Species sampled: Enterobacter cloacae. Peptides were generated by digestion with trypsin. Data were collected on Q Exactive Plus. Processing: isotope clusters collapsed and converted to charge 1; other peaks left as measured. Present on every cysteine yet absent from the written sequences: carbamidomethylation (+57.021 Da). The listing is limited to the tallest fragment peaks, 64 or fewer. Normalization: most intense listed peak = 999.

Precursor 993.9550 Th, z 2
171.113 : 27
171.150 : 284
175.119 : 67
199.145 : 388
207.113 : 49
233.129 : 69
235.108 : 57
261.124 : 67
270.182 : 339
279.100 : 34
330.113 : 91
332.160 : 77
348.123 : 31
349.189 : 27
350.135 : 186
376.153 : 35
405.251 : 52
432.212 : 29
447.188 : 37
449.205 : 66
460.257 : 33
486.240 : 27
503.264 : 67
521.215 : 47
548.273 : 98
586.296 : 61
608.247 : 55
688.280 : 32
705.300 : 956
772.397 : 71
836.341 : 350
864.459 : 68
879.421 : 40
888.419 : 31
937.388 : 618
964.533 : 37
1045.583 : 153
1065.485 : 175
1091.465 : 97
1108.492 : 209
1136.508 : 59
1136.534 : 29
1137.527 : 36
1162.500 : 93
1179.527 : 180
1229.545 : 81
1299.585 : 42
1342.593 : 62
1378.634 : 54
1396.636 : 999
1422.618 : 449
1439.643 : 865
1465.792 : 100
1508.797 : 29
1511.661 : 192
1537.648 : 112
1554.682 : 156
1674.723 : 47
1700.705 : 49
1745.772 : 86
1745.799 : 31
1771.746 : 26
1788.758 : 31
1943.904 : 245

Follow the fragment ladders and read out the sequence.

Precursor m/z 993.9550 at 2+ works out to 1985.895 Da neutral mass.

y ladder (C-terminus first), start = water + proton (19.018):
y1 175.119: +156.101 = R
y? 521.215: +346.096 = perhaps C(+57.02) + W (order unknown)
y? 608.247: +87.032 = S
y? 705.300: +97.053 = P
y? 836.341: +131.041 = M
y? 937.388: +101.047 = T
y? 1108.492: +171.104 = K(+43.01)
y? 1179.527: +71.035 = A
y? 1342.593: +163.066 = Y
y? 1439.643: +97.050 = P
y? 1554.682: +115.039 = D
Last y -> MH+ (whole peptide): 432.22 = residues left unassigned

b series, read from the N-terminus, starting from a proton (1.007):
b2 199.145: +198.138 = tentatively V + V
b3 270.182: +71.037 = A
b5 548.273: +278.091 = perhaps D + Y, or F + M, or M + M(+15.99) (order unknown)
b? 879.421: +331.148 = residues left unassigned

Given the precursor mass, the b ion at 270.182 and the y ion at 1554.682 break bonds that are 163.05 apart: Y

These singly charged ions give only part of the sequence: <198.138>AYDPYAK[+43.0058]TMPS<346.096>R.

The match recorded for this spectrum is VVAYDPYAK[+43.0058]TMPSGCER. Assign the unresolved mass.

VV accounts for the 198.138 gap (calc. 198.137).
GC[+57.0215]E accounts for the 346.096 gap (calc. 346.095).
Its calculated mass is 1985.898 Da, and the precursor gives 1985.895.

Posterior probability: 0.90
Identified fragments: 171.113 is int(VA), 171.150 is a2, 175.119 is y1, 199.145 is b2, 207.113 is int(AY-CO), 233.129 is int(PY-CO), 235.108 is int(AY), 261.124 is int(PY), 270.182 is b3, 279.100 is int(YD), 332.160 is int(PYA), 350.135 is int(AYD), 376.153 is int(YDP), 447.188 is int(AYDP), 449.205 is int(VAYD), 503.264 is int(PYAK[+43.0058]), 521.215 is y4, 548.273 is b5, 608.247 is y5, 688.280 is y6-NH3, 705.300 is y6, 836.341 is y7, 879.421 is b8, 937.388 is y8, 1091.465 is y9-NH3, 1108.492 is y9, 1162.500 is y10-NH3, 1179.527 is y10, 1342.593 is y11, 1422.618 is y12-NH3, 1439.643 is y12, 1537.648 is y13-NH3, 1554.682 is y13, 1700.705 is y14-NH3, 1771.746 is y15-NH3, 1788.758 is y15